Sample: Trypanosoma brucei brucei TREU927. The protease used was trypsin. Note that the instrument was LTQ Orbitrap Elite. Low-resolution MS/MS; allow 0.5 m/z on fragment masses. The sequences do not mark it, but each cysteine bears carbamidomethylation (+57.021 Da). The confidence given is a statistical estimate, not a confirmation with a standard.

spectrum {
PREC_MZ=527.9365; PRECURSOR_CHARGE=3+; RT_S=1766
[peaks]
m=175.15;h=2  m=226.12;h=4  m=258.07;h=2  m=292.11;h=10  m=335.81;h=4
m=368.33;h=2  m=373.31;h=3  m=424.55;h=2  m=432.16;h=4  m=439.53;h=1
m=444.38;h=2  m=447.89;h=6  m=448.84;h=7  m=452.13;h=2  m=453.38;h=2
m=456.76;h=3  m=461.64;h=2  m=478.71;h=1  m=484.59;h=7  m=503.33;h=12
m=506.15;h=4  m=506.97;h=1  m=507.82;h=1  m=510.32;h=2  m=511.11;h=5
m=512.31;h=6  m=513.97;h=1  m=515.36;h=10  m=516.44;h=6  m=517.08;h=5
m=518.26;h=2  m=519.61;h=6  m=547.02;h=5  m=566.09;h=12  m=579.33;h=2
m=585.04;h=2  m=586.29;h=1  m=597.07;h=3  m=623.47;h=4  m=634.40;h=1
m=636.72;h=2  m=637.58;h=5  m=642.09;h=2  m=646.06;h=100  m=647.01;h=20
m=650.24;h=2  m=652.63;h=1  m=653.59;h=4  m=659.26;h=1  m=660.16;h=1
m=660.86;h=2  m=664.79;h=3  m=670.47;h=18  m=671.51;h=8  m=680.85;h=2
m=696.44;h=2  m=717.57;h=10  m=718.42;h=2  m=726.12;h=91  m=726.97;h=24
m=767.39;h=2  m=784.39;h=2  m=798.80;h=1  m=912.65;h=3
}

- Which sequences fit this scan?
  MCCAFNKPTLVLK
Certainty: firm

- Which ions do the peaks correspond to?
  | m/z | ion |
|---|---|
| 292.11 | b2 |
| 452.13 | b3 |
| 566.09 | y10^2+ |
| 646.06 | y11^2+ |
| 670.47 | y6 |
| 671.51 | y6 isotope |
| 726.12 | y12^2+ |
| 784.39 | b6 |
| 912.65 | y8 |

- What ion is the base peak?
  The signal at m/z 646.06 is annotated y11^2+: the last 11 residues (CAFNKPTLVLK), charge 2+.

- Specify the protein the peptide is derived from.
  Pentacotripeptide-repeat region of PRORP domain-containing protein (Tb08.4A8.560, Q57UW6), residues 357 to 369.